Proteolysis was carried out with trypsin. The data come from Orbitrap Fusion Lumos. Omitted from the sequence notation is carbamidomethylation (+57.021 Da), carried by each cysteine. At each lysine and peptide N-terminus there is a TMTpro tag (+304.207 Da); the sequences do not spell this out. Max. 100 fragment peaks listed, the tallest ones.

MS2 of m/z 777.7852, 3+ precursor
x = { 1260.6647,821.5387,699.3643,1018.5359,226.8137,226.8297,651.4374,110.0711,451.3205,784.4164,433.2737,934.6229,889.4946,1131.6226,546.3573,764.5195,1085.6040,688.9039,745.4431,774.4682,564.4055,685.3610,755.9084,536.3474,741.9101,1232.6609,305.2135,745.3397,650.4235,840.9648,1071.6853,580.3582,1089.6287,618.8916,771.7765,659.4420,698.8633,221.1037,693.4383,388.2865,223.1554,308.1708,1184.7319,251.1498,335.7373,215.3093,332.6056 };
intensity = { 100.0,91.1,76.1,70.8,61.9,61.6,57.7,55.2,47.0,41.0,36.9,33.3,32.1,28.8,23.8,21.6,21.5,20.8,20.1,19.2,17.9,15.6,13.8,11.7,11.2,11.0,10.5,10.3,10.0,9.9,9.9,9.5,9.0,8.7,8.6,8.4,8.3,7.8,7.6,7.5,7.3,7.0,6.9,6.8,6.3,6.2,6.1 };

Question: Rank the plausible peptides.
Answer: QILDDELEHLGISLK
Reliability: 99%

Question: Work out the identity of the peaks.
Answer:
m/z 110.0711: imm H
m/z 223.1554: int. HL-CO
m/z 251.1498: int. HL
m/z 305.2135: whole tag
m/z 308.1708: int. HLG
m/z 433.2737: b1
m/z 451.3205: y1
m/z 536.3474: y7 2+
m/z 546.3573: b2
m/z 564.4055: y2
m/z 651.4374: y3
m/z 659.4420: b3
m/z 699.3643: b9 2+
m/z 755.9084: b10 2+
m/z 764.5195: y4
m/z 771.7765: p-H2O 3+
m/z 774.4682: b4
m/z 784.4164: b11 2+
m/z 821.5387: y5
m/z 840.9648: b12 2+
m/z 889.4946: b5
m/z 934.6229: y6
m/z 1018.5359: b6
m/z 1071.6853: y7
m/z 1131.6226: b7
m/z 1260.6647: b8

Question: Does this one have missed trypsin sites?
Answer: No missed sites.

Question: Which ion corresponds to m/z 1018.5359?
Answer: m/z 1018.5359 is identified as b6, representing the first 6 residues (QILDDE), charge 1+.

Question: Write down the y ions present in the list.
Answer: y1, y2, y3, y4, y5, y6 and y7.

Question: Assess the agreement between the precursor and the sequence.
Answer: Calculation gives m/z 777.7854, hence an error of -0.2 ppm.